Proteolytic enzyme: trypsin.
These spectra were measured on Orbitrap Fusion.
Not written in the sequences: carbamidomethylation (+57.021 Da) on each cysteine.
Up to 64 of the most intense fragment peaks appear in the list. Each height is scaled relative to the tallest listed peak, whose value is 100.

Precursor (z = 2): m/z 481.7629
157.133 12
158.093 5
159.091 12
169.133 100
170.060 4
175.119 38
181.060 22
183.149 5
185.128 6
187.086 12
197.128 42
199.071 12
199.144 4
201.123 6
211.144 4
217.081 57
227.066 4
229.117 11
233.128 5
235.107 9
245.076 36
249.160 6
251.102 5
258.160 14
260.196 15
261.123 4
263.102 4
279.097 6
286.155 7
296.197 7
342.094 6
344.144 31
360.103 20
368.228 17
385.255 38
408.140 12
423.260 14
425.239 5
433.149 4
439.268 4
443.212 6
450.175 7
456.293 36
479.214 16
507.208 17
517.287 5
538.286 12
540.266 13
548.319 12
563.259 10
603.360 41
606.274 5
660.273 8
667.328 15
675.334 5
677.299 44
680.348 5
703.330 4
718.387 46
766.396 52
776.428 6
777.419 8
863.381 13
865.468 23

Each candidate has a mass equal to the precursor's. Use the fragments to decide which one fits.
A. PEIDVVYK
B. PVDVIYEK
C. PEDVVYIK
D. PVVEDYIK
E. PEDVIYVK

D fits best.

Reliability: very strong
Matched peaks: 169.133 (a(2)); 766.396 (y(6)); 197.128 (b(2)); 344.144 (internal-VED); 865.468 (y(7)); 507.208 (internal-VEDY); 667.328 (y(5)); 260.196 (y(2)); 423.260 (y(3)); 540.266 (b(5)); 408.140 (internal-EDY); 538.286 (y(4)); 296.197 (b(3)); 443.212 (internal-VVED); 675.334 (a(6)); 425.239 (b(4)); 703.330 (b(6))